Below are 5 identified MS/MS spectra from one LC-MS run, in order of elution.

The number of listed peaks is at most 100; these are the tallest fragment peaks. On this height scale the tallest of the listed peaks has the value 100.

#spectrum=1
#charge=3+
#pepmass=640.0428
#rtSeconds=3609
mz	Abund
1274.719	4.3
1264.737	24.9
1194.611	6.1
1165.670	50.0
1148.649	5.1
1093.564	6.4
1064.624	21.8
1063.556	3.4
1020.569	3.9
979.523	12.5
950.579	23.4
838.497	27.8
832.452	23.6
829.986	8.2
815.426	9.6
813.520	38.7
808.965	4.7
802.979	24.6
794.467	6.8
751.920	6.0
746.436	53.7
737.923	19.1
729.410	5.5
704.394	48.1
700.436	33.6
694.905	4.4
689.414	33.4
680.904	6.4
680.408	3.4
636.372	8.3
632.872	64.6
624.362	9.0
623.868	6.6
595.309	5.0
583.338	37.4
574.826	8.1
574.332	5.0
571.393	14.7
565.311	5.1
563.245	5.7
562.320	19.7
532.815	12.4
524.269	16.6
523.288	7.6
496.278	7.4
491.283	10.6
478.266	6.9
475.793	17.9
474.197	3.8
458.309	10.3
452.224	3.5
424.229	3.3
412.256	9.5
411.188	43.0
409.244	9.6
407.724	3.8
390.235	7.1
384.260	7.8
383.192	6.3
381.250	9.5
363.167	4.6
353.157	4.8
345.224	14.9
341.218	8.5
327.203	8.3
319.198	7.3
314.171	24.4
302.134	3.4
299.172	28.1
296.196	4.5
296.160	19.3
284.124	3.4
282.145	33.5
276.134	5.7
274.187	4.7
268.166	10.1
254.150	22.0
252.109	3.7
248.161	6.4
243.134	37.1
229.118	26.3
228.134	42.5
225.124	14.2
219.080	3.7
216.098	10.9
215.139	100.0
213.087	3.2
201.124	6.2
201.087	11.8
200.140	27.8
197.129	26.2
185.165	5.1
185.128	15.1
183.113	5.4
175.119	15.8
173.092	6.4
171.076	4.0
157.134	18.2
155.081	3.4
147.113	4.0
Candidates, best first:
1. ELALNIVTNHLELLAVR (high, 99%)
Bond coverage: 15 of 16
Identified fragments:
- y1, 175.119
- y2, 274.187
- y3, 345.224
- y4, 458.309
- y5, 571.393
- y6, 700.436
- y7, 813.520
- y8, 950.579
- y8^2, 475.793
- y9, 1064.624
- y9^2, 532.815
- y10, 1165.670
- y10^2, 583.338
- y11, 1264.737
- y11^2, 632.872
- y12^2, 689.414
- y13^2, 746.436
- y14^2, 802.979
- y15^2, 838.497
- b2, 243.134
- b3, 314.171
- y10-NH3, 1148.649
- y10-H2O^2, 574.332
- y10-NH3^2, 574.826
- y11-H2O^2, 623.868
- y11-NH3^2, 624.362
- y12-H2O^2, 680.408
- y12-NH3^2, 680.904
- y13-NH3^2, 737.923
- y14-NH3^2, 794.467
- y15-NH3^2, 829.986
- b2-H2O, 225.124
- b3-H2O, 296.160
- b4-H2O, 409.244
- b5-H2O, 523.288
- b5-NH3, 524.269
- b6-H2O, 636.372
- a2, 215.139
- int(LA-CO), 157.134
- int(VT-H2O), 183.113
- int(LA), 185.128
- int(LN-CO), 200.140
- int(VT), 201.124
- int(TN), 216.098
- int(LN), 228.134
- int(NH), 252.109
- int(ALN), 299.172
- int(NIV), 327.203
- int(LNI), 341.218
- int(TNH), 353.157
- int(LALN), 412.256
- int(VTNH), 452.224

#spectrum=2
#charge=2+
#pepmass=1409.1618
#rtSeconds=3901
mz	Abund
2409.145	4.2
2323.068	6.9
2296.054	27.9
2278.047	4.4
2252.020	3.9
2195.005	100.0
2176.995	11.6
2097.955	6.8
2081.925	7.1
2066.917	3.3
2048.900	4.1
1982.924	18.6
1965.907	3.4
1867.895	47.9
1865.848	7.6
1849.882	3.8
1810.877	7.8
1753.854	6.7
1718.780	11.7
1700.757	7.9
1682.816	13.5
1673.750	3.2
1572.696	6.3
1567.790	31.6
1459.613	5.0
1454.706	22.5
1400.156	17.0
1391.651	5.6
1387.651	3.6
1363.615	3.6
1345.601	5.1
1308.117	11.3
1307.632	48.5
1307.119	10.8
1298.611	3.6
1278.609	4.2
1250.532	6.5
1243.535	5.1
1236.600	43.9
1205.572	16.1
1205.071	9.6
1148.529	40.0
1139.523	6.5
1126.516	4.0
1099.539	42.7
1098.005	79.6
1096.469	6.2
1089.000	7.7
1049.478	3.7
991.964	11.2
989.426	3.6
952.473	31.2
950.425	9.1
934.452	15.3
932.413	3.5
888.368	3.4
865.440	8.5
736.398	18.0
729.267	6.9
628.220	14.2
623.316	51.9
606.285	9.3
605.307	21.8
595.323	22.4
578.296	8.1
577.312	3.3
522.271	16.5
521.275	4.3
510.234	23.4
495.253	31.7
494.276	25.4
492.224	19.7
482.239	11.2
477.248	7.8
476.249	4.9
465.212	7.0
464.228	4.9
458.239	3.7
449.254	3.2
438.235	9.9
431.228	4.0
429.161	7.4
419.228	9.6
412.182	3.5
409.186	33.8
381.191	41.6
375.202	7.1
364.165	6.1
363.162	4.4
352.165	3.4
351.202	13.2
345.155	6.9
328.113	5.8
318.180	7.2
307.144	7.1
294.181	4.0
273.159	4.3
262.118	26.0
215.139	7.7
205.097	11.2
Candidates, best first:
1. GFGFITPDDGGADLFAHFSEIQGSGFK (high, 99%)
Bond coverage: 24 of 26
Identified fragments:
- y2, 294.181
- y3, 351.202
- y4, 438.235
- y5, 495.253
- y7, 736.398
- y8, 865.440
- y9, 952.473
- y10, 1099.539
- y11, 1236.600
- y12, 1307.632
- y13, 1454.706
- y14, 1567.790
- y15, 1682.816
- y16, 1753.854
- y17, 1810.877
- y18, 1867.895
- y18^2, 934.452
- y19, 1982.924
- y19^2, 991.964
- y20, 2097.955
- y20^2, 1049.478
- y22, 2296.054
- y22^2, 1148.529
- y23, 2409.145
- y23^2, 1205.071
- y24^2, 1278.609
- y25^2, 1307.119
- b2, 205.097
- b3, 262.118
- b4, 409.186
- b5, 522.271
- b6, 623.316
- b9, 950.425
- b13, 1250.532
- b14, 1363.615
- b17, 1718.780
- b18, 1865.848
- b20, 2081.925
- b21, 2195.005
- b21^2, 1098.005
- b22, 2323.068
- y5-H2O, 477.248
- y6-NH3, 606.285
- y18-H2O, 1849.882
- y19-NH3, 1965.907
- y22-H2O, 2278.047
- y22-H2O^2, 1139.523
- y25-NH3^2, 1298.611
- b6-H2O, 605.307
- b9-H2O, 932.413
- b14-H2O, 1345.601
- b17-H2O, 1700.757
- b21-H2O, 2176.995
- b21-H2O^2, 1089.000
- a4, 381.191
- a5, 494.276
- a6, 595.323
- parent-H2O^2, 1400.156
- int(IT), 215.139
- int(GFI), 318.180
- int(PDD), 328.113
- int(FGF), 352.165
- int(GFIT), 419.228
- int(TPDD), 429.161
- y23^2 13C, 1205.572

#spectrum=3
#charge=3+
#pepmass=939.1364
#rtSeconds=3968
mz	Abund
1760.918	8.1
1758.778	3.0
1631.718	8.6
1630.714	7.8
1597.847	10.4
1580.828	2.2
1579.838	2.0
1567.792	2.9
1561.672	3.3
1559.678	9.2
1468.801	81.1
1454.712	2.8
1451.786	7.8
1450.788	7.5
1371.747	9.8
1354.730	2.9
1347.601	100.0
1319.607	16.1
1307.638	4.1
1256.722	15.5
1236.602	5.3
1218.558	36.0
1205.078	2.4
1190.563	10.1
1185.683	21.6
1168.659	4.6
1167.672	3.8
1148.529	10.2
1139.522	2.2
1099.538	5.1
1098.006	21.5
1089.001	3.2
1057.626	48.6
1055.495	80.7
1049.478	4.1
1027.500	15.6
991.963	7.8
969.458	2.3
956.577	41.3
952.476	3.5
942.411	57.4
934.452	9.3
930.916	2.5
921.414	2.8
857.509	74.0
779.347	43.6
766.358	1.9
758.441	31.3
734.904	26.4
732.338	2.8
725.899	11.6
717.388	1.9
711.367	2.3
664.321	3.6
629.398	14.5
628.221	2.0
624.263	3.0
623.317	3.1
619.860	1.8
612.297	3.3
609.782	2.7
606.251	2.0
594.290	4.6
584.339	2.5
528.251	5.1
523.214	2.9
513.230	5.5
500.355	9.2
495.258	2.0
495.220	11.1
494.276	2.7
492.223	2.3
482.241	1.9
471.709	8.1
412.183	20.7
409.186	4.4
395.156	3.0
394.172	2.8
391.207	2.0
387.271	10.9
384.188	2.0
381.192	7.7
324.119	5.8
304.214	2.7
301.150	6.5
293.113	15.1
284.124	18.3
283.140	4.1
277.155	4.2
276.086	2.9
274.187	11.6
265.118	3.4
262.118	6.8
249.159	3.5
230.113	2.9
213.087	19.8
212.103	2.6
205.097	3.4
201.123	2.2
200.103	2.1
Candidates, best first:
1. RAYSWDYIYEPDAQTVVEELLVR (high, 99%)
Bond coverage: 18 of 22
Identified fragments:
- y2, 274.187
- y3, 387.271
- y4, 500.355
- y5, 629.398
- y6, 758.441
- y7, 857.509
- y8, 956.577
- y9, 1057.626
- y10, 1185.683
- y11, 1256.722
- y12, 1371.747
- y13, 1468.801
- y13^2, 734.904
- y14, 1597.847
- y15, 1760.918
- b3, 391.207
- b5, 664.321
- b6, 779.347
- b7, 942.411
- b7^2, 471.709
- b8, 1055.495
- b8^2, 528.251
- b9, 1218.558
- b9^2, 609.782
- b10, 1347.601
- b12, 1559.678
- b13, 1630.714
- b14, 1758.778
- y10-H2O, 1167.672
- y10-NH3, 1168.659
- y10-H2O^2, 584.339
- y11-H2O^2, 619.860
- y12-NH3, 1354.730
- y13-H2O, 1450.788
- y13-NH3, 1451.786
- y13-H2O^2, 725.899
- y14-H2O, 1579.838
- y14-NH3, 1580.828
- b15-H2O^2, 921.414
- a8, 1027.500
- a9, 1190.563
- a10, 1319.607
- int(AQ), 200.103
- int(TV), 201.123
- int(QT-H2O), 212.103
- int(PD), 213.087
- int(QT), 230.113
- int(YI-CO), 249.159
- int(YE-CO), 265.118
- int(YI), 277.155
- int(AQT-H2O), 283.140
- int(PDA), 284.124
- int(YE), 293.113
- int(AQT), 301.150
- int(PDAQ), 412.183
- int(PDAQT), 513.230
- int(PDAQTV), 612.297
- b13 13C, 1631.718
Likely also present: GFGFITPDDGGADLFAHFSEIQGSGFK (3+, m/z 939.77): b2 205.097, b3 262.118, b4 409.186, y5 495.258, b6 623.317, y9 952.476, y10 1099.538, y11 1236.602, y12 1307.638, y13 1454.712, y14 1567.792

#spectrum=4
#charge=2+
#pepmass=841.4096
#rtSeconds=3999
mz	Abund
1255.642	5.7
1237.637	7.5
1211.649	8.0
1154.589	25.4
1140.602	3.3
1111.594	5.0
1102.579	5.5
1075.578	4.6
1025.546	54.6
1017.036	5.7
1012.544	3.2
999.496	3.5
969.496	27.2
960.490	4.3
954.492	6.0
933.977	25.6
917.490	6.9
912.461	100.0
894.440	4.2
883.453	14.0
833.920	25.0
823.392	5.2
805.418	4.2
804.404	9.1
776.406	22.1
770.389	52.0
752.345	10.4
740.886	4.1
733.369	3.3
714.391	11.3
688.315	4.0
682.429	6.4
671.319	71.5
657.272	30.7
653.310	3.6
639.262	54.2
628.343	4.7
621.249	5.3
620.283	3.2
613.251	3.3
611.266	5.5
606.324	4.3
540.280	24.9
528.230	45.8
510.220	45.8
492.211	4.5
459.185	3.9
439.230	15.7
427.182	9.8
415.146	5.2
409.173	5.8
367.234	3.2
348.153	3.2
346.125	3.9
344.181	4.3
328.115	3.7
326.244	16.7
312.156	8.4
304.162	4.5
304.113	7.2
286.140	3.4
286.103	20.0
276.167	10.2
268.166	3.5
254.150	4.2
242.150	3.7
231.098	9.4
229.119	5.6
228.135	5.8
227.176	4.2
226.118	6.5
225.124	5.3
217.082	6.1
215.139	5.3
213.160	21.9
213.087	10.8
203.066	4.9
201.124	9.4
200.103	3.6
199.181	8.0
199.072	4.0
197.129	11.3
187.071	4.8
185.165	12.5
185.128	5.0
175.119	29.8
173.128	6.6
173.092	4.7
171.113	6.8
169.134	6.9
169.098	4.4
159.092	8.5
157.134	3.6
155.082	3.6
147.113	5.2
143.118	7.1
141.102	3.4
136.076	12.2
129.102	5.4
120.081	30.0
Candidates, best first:
1. [Gln->pyro-Glu]-QLSDTELAAVMTYTR (high, 99%)
Bond coverage: 12 of 14
Identified fragments:
- y1, 175.119
- y2, 276.167
- y3, 439.230
- y4, 540.280
- y5, 671.319
- y6, 770.389
- y8, 912.461
- y9, 1025.546
- y10, 1154.589
- y11, 1255.642
- b2, 225.124
- b3, 312.156
- b4, 427.182
- b5, 528.230
- b6, 657.272
- y5-H2O, 653.310
- b4-H2O, 409.173
- b5-H2O, 510.220
- b6-H2O, 639.262
- b7-H2O, 752.345
- b8-H2O, 823.392
- a2, 197.129
- int(AV-CO), 143.118
- int(LA-CO), 157.134
- int(AV), 171.113
- int(LS-CO), 173.128
- int(LA), 185.128
- int(DT-H2O), 199.072
- int(LS), 201.124
- int(SD), 203.066
- int(TE-H2O), 213.087
- int(DT), 217.082
- int(TE), 231.098
- int(AAV), 242.150
- int(SDT-H2O), 286.103
- int(SDT), 304.113
- int(DTE-H2O), 328.115
- int(TEL), 344.181
- int(DTE), 346.125
- immonium Y, 136.076

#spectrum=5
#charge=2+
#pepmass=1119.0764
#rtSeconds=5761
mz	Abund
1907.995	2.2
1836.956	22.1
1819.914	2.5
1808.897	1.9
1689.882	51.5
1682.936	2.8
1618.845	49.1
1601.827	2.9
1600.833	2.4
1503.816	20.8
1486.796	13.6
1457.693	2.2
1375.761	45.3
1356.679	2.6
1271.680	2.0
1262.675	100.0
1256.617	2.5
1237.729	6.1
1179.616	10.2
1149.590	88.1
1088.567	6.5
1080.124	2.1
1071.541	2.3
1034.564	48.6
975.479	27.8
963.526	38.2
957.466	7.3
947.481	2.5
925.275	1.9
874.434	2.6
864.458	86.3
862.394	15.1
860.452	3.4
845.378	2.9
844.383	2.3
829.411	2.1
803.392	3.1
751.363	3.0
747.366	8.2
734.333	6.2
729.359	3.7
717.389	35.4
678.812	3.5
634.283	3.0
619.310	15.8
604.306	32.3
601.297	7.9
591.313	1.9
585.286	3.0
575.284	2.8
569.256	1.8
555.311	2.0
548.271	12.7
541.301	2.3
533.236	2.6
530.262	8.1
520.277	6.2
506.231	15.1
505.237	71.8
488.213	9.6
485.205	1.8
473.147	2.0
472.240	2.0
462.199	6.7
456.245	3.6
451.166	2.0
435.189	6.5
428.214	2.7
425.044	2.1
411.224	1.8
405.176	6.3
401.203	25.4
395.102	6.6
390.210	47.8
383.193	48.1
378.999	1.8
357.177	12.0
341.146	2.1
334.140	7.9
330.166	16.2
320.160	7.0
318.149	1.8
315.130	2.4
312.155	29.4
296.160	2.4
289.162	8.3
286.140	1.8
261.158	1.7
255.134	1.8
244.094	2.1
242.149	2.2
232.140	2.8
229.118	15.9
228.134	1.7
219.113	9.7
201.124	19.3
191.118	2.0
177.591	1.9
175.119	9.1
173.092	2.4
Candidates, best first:
1. DITAFADQLLDAVFLVDTGGR (high, 99%)
Bond coverage: 19 of 20
Identified fragments:
- y1, 175.119
- y2, 232.140
- y3, 289.162
- y4, 390.210
- y5, 505.237
- y6, 604.306
- y7, 717.389
- y8, 864.458
- y9, 963.526
- y10, 1034.564
- y11, 1149.590
- y12, 1262.675
- y13, 1375.761
- y14, 1503.816
- y15, 1618.845
- y16, 1689.882
- y17, 1836.956
- y18, 1907.995
- b2, 229.118
- b3, 330.166
- b4, 401.203
- b5, 548.271
- b6, 619.310
- b7, 734.333
- b8, 862.394
- b9, 975.479
- b10, 1088.567
- y5-NH3, 488.213
- y14-NH3, 1486.796
- y15-H2O, 1600.833
- y15-NH3, 1601.827
- y17-NH3, 1819.914
- b3-H2O, 312.155
- b4-H2O, 383.193
- b5-H2O, 530.262
- b6-H2O, 601.297
- b8-H2O, 844.383
- b9-H2O, 957.466
- b10-NH3, 1071.541
- b12-H2O, 1256.617
- b13-NH3, 1356.679
- a2, 201.124
- a5, 520.277
- a6, 591.313
- a9, 947.481
- int(TA), 173.092
- int(AF-CO), 191.118
- int(AF), 219.113
- int(QL), 242.149
- int(DQ), 244.094
- int(FL), 261.158
- int(DAV), 286.140
- int(ADQ), 315.130
- int(TAF), 320.160
- int(FAD), 334.140
- int(DQL), 357.177
- int(AFAD), 405.176
- int(ADQL), 428.214
- int(FADQ), 462.199

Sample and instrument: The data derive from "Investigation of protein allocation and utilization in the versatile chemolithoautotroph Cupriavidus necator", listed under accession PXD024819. This one is from Cupriavidus necator H16. Sample conditions: strain: H16 (DSM 428); genome: GCA_000009285.2; material: whole cells; setting: chemostat steady state; medium: minimal medium, ammonium limitation (fructose carbon source); dilution rate: 0.25 per hour. Protein digestion was performed with trypsin. How were the spectra acquired? On Q Exactive HF, using HCD.